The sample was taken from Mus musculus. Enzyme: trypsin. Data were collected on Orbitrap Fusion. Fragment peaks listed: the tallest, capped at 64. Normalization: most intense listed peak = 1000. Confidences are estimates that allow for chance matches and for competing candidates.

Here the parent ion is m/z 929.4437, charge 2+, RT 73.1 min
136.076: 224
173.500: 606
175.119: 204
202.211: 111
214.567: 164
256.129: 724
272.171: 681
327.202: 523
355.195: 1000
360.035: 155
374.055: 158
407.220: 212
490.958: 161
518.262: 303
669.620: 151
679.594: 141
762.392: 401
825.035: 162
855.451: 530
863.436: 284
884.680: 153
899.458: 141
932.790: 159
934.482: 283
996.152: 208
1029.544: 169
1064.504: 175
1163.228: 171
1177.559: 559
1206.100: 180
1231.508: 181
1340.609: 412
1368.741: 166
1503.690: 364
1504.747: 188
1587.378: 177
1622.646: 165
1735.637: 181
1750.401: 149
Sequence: [Formyl]-INVYYNEATGGNYVPR
Conf.: very likely, 85%
Error: +1.9 ppm | Matched intensity: 54% | Backbone bonds with an ion: 9 of 15 | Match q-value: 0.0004 | Observed mass: 1856.873 Da | Order not fixed by the main ion series: I1-N2, N6-E7, G10-V14
Ion assignments: 175.12 is y1+ | 272.17 is y2+ | 762.39 is y7+ | 863.44 is y8+ | 934.48 is y9+ | 1177.56 is y11+ | 1340.61 is y12+ | 1503.69 is y13+ | 256.13 is b2+ | 355.20 is b3+ | 518.26 is b4+ | 327.20 is a3+ | 136.08 is Y immonium